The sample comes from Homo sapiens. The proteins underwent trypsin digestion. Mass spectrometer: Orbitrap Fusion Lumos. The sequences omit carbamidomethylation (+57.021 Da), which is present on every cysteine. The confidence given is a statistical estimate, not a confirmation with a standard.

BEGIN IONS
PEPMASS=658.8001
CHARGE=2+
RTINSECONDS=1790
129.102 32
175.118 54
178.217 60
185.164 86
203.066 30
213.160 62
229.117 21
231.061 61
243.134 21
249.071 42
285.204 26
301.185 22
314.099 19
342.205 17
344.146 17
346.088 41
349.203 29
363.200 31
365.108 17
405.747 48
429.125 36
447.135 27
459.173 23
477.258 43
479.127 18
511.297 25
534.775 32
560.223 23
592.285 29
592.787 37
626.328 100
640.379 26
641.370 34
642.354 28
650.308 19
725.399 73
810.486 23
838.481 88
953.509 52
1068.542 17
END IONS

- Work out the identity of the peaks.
  249.071 is y2, 479.127 is y4, 285.204 is b2, 511.297 is b4, 626.328 is b5, 725.399 is b6, 363.200 is b6²⁺, 838.481 is b7, 953.509 is b8, 477.258 is b8²⁺, 1068.542 is b9, 534.775 is b9²⁺, 592.285 is b10²⁺, 231.061 is y2-H2O, 346.088 is y3-H2O, 810.486 is a7, 185.164 is internal VL-CO, 213.160 is internal VL, 229.117 is internal LD, 344.146 is internal EDV, 459.173 is internal LDDD, 592.787 is b10²⁺ 13C

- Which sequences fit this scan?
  {"RKPEDVLDDDD": "almost certain, 99%"}

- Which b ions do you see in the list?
  b2, b4, b5, b6, b7, b8, b9 and b10.

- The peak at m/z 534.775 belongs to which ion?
  That peak, m/z 534.775, is b9²⁺: the first 9 residues (RKPEDVLDD), charge 2+.

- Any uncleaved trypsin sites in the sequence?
  Missed cleavage count: 1; located after R1.

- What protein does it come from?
  Basigin (BSG, P35613), residues 349 to 359.